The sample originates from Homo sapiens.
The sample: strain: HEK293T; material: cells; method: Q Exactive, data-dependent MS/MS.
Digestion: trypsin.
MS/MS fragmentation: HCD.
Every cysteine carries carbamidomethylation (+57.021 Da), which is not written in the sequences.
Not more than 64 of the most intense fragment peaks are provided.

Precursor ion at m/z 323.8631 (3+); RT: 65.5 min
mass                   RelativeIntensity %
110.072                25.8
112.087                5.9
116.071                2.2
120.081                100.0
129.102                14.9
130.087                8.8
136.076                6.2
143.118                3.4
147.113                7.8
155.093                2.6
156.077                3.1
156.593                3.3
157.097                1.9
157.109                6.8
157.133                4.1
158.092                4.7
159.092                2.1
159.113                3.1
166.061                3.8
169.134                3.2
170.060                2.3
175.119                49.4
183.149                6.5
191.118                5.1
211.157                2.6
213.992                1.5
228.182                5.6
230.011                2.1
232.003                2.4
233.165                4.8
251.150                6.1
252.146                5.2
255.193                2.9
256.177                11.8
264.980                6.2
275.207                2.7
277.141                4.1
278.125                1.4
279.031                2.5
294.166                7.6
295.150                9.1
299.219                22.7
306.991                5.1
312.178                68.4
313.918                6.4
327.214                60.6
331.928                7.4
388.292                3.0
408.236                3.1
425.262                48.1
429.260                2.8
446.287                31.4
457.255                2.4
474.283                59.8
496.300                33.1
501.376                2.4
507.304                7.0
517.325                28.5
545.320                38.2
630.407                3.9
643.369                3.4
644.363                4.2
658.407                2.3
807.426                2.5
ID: RVAFALHR
P(correct): 99%
Lower-ranked matches: nothing close
Modified residues: none | Chemical formula: C44H72N16O9 | Monoisotopic mass: 968.5668 Da | Error: +0.7 ppm | Neutral mass: 968.567 Da
Ion assignments:
175.119: y1+ +R
312.178: y2+ +H
156.593: y2++
425.262: y3+ +L
496.300: y4+ +A
643.369: y5+ +F
256.177: b2+ +RV
327.214: b3+ +A
474.283: b4+ +F
545.320: b5+ +A
658.407: b6+ +L
157.109: y1-H2O+
158.092: y1-NH3+
294.166: y2-H2O+
295.150: y2-NH3+
408.236: y3-NH3+
120.081: b2-NH3++
457.255: b4-NH3+
228.182: a2+
299.219: a3+
446.287: a4+
517.325: a5+
630.407: a6+
251.150: int LH
110.072: imm H
112.087: imm R-NH3